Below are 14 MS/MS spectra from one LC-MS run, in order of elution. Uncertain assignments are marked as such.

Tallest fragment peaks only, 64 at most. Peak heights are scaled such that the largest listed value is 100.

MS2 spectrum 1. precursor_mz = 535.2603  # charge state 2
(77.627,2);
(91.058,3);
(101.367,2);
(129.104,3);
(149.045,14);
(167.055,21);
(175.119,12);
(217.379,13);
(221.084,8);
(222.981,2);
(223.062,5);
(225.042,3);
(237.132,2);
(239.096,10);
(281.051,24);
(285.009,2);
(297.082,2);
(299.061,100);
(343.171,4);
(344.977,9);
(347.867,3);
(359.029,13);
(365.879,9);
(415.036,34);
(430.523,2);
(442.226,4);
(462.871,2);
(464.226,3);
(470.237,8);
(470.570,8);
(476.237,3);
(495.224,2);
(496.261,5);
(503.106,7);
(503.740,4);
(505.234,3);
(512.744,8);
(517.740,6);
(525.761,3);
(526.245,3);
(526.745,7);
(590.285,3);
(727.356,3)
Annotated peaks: 175.119 = y1; 590.285 = y6; 727.356 = y7; 442.226 = y8^2+; 343.171 = b3; 526.245 = precursor-H2O^2+; 526.745 = precursor-NH3^2+
Peptide: GERHGSAAER
Chance of being right: 0.75
Neutral mass: 1068.506 Da

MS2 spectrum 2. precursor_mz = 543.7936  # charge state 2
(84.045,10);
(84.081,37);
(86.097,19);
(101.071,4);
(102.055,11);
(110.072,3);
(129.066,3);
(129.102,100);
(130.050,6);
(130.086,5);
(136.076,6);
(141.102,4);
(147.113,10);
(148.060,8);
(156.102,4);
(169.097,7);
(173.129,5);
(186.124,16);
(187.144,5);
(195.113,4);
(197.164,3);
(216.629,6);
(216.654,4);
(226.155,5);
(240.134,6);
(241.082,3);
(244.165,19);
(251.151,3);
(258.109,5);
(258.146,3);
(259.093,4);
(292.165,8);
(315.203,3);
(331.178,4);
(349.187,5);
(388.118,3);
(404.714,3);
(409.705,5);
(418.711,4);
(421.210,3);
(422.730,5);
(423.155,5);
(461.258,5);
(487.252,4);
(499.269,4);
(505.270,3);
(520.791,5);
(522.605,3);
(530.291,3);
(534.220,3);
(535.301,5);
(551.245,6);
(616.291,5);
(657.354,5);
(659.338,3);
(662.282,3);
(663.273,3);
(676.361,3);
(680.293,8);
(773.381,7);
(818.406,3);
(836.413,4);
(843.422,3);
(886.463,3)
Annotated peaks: 147.113 = y1; 244.165 = y2; 258.109 = b2; 843.422 = b7; 129.102 = y1-H2O; 130.086 = y1-NH3; 226.155 = y2-H2O; 241.082 = b2-NH3; 102.055 = a1; 84.045 = immonium E-H2O; 84.081 = immonium K-NH3; 101.071 = immonium Q
Peptide: EQKEVQTPK
Chance of being right: 0.30
Neutral mass: 1085.573 Da

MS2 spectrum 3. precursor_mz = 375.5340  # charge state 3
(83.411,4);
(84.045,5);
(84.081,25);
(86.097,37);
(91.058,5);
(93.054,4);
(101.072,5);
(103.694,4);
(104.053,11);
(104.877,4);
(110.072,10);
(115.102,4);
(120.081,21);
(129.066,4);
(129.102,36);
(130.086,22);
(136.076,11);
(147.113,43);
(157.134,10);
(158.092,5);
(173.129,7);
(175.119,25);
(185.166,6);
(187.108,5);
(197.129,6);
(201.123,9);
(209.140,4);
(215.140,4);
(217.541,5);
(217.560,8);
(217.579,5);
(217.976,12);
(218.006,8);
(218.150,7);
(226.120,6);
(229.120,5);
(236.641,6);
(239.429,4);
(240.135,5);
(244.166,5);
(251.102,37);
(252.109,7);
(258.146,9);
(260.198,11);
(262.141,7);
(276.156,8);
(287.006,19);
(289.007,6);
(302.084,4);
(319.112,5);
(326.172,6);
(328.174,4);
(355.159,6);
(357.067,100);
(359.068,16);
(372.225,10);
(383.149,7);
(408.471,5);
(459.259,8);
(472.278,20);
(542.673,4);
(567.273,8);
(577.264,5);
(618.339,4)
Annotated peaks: none
Peptide: unassigned
Neutral mass: 1123.580 Da

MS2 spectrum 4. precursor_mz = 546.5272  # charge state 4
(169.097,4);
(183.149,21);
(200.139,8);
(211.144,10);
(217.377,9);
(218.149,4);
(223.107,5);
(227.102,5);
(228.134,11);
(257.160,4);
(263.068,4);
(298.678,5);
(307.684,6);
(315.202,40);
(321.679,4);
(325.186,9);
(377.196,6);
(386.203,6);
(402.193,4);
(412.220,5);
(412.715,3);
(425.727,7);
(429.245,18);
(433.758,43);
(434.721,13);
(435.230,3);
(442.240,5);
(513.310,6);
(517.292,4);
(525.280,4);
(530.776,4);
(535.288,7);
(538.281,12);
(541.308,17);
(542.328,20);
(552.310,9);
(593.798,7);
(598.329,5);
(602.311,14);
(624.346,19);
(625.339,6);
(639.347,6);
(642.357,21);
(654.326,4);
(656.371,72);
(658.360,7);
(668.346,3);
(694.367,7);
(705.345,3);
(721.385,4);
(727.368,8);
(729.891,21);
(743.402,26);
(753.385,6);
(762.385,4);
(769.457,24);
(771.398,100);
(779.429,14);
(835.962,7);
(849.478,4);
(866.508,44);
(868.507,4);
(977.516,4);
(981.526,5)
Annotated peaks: none
Peptide: no confident match
Neutral mass: 2182.080 Da
Seems to contain ions of: GVREVTEPLNLNPAK, charge 3, m/z 546.31; its peaks: 218.149 = y2; 315.202 = y3; 429.245 = y4; 442.240 = b4; 541.308 = b5; 542.328 = y5; 642.357 = b6; 656.371 = y6; 769.457 = y7; 771.398 = b7; 866.508 = y8

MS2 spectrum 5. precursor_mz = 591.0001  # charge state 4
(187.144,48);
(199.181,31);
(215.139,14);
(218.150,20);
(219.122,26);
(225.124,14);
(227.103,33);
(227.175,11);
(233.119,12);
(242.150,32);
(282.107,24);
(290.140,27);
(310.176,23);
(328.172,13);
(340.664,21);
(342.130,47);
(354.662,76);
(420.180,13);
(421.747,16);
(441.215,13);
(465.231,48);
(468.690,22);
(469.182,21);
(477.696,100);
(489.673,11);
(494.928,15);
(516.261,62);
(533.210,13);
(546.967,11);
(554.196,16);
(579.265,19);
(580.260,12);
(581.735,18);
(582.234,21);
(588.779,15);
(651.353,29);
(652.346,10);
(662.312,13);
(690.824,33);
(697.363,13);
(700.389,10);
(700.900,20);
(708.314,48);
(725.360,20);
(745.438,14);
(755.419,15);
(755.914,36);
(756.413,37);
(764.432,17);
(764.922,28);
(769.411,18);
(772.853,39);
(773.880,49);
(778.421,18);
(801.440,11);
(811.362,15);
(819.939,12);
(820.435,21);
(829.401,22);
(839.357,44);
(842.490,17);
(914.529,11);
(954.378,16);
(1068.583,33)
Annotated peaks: none
Peptide: no reliable match
Neutral mass: 2359.971 Da

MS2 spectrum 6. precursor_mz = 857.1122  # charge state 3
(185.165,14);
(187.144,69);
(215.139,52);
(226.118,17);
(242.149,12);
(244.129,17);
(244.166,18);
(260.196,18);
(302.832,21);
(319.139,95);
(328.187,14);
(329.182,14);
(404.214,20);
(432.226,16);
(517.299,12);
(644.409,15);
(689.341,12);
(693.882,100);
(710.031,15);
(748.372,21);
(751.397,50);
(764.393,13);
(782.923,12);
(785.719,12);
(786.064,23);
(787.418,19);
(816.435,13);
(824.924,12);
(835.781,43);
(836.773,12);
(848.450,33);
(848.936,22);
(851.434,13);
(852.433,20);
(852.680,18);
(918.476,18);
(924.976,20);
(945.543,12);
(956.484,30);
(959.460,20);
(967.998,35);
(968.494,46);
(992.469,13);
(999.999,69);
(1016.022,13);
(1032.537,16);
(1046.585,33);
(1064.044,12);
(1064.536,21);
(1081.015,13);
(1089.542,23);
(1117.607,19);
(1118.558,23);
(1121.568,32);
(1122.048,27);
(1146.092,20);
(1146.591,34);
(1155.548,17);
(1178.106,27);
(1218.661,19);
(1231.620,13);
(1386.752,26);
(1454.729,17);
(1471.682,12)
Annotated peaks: 782.923 = y14^2+; 848.450 = y15^2+; 956.484 = y17^2+; 999.999 = y18^2+; 1064.044 = y19^2+; 1121.568 = y20^2+; 1178.106 = y21^2+; 215.139 = b2; 967.998 = y18-CH4SO^2+; 187.144 = a2; 835.781 = precursor-CH4SO^3+; 851.434 = precursor-NH3^3+; 968.494 = y18-CH4SO^2+ iso1
Peptide: TIIDKSSEMGIENVILGM(ox)PHRGR
Chance of being right: 0.80
Not ruled out: TIIDKSSEM(ox)GIENVILGMPHRGR 0.05
From protein: 2-oxoglutarate dehydrogenase-like, mitochondrial (Ogdhl, E9Q7L0); Neutral mass: 2568.315 Da

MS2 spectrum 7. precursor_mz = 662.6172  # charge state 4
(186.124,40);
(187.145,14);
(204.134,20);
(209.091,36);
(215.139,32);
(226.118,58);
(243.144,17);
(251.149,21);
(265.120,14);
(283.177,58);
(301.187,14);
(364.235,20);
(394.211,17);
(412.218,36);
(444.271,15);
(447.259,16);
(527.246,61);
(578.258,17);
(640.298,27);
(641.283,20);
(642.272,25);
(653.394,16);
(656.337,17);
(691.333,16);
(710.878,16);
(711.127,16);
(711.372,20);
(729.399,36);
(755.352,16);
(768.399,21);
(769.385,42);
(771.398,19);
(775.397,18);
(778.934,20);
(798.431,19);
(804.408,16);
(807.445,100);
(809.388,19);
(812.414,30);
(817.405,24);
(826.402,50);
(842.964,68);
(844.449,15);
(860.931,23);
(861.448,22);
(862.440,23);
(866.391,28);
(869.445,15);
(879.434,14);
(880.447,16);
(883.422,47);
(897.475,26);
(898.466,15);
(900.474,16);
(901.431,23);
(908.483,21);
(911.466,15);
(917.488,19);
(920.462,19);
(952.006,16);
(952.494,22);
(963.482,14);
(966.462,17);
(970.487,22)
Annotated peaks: none
Peptide: unassigned
Neutral mass: 2646.440 Da

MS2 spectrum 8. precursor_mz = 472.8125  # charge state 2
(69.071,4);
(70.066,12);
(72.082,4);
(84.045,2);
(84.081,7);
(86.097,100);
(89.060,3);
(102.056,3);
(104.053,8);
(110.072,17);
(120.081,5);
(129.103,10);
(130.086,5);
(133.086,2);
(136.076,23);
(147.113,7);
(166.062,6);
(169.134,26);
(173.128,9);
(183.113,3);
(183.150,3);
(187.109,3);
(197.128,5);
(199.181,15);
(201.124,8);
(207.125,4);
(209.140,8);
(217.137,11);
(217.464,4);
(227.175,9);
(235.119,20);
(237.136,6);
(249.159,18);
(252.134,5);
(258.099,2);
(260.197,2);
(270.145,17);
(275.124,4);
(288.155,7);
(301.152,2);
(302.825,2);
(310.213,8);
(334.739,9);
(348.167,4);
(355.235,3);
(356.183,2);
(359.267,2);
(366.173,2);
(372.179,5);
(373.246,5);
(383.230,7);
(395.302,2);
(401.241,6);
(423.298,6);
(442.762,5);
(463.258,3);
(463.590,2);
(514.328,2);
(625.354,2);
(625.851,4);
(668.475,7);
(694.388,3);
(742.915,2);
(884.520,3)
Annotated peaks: none
Peptide: unidentified
Neutral mass: 943.610 Da

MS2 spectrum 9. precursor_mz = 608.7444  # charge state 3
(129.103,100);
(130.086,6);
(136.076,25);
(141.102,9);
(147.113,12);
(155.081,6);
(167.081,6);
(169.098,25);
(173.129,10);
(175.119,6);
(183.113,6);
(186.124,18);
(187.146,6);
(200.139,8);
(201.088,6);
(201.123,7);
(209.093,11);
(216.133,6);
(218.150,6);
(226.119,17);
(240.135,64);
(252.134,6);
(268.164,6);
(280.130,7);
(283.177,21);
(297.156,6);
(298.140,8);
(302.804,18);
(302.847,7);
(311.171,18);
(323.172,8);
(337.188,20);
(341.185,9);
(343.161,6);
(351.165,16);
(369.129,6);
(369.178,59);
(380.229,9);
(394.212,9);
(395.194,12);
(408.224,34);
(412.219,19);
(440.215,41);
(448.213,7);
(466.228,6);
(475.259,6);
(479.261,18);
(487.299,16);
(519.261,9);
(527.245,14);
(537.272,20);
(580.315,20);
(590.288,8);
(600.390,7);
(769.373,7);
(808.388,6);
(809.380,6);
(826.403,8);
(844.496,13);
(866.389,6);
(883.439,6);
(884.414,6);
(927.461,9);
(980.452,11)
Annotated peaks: none
Peptide: unknown
Neutral mass: 1823.211 Da

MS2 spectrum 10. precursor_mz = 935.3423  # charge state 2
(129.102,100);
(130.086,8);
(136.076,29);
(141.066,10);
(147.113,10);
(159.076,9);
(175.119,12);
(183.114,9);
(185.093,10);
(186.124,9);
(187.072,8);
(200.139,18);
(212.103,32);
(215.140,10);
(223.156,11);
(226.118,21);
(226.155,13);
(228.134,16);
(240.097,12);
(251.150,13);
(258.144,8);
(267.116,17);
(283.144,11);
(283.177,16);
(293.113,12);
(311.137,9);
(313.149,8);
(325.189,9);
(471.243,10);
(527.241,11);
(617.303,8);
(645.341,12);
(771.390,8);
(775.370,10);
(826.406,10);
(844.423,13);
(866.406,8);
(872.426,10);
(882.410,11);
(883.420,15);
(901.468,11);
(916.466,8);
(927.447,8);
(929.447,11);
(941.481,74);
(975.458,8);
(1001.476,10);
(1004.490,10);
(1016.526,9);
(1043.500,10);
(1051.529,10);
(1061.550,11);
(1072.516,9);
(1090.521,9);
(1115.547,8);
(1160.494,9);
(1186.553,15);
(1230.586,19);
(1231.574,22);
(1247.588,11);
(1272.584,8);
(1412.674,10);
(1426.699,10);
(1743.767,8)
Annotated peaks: none
Peptide: no peptide assigned
Neutral mass: 1868.670 Da

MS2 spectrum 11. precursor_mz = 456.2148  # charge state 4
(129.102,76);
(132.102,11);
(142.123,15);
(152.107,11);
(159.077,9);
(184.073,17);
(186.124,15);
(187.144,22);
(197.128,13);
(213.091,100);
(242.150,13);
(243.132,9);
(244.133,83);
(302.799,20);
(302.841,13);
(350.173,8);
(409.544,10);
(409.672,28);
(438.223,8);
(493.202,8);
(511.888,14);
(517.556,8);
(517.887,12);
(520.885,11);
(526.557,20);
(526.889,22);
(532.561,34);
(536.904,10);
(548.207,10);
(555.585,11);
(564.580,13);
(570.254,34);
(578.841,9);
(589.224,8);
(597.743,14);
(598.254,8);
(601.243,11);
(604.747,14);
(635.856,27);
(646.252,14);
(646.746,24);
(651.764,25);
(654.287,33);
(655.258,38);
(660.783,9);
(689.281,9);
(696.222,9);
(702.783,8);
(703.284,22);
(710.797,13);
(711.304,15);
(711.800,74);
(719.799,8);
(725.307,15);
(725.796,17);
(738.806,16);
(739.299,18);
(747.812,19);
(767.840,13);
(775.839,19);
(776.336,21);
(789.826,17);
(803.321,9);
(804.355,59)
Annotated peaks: none
Peptide: no reliable match
Neutral mass: 1820.830 Da

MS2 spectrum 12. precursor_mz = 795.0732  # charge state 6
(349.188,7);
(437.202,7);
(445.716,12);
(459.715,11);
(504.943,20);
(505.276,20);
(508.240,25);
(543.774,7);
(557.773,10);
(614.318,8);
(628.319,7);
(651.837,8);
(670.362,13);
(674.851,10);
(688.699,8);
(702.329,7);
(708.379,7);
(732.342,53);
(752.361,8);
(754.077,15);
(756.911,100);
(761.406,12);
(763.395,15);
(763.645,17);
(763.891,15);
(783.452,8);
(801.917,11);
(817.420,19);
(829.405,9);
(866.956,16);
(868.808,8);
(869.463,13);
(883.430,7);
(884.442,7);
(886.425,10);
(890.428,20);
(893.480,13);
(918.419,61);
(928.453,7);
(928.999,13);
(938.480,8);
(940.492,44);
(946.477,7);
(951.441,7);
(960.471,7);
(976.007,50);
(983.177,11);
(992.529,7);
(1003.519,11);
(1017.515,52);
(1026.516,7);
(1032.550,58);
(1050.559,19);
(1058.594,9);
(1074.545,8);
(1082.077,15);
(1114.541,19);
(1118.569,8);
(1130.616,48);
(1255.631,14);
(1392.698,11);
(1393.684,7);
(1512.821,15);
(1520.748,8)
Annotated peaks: none
Peptide: no peptide assigned
Neutral mass: 4764.396 Da
Seems to contain ions of: GERNFQWPVLAFVIQHHDLEGLEIAMK, charge 4, m/z 795.16; its peaks: 349.188 = y3; 732.342 = b6; 918.419 = b7; 1114.541 = b9; 1118.569 = y10; 1255.631 = y11; 1392.698 = y12; 1520.748 = y13

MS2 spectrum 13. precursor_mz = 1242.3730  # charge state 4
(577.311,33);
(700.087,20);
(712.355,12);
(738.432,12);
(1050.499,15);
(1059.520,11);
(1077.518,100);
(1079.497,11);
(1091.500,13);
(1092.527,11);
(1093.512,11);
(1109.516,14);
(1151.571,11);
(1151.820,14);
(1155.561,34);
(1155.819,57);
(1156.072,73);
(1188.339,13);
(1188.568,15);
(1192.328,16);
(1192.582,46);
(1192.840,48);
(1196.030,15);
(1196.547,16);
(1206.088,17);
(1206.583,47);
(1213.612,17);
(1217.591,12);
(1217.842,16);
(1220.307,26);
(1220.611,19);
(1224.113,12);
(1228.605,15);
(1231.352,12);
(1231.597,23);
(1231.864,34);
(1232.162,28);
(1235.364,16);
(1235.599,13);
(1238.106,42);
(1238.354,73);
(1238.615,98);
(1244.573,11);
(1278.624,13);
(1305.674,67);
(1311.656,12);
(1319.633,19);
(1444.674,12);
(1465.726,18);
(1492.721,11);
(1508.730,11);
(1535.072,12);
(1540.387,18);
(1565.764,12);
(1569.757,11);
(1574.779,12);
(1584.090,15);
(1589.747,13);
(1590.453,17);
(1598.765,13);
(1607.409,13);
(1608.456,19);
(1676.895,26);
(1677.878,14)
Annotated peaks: none
Peptide: unassigned
Neutral mass: 4965.463 Da

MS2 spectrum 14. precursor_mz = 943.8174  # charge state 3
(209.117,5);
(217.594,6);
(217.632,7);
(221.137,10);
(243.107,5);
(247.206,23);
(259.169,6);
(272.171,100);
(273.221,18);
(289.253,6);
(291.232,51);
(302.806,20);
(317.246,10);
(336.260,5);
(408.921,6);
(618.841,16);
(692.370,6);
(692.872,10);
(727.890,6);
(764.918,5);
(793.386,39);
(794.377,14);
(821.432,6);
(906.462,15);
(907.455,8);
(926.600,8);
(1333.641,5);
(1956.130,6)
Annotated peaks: none
Peptide: no peptide assigned
Neutral mass: 2828.430 Da

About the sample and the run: organism=Mus musculus. NP40 lysis; anti-ARAF immunoprecipitation with protein-A magnetic beads; on-bead trypsin/LysC digestion; C18 StageTip desalting; nanoLC on a 50 cm C18 column; Q Exactive HF-X, data-dependent top-20 HCD, label-free. Proteins were digested with trypsin. Setup: Q Exactive HF-X, HCD.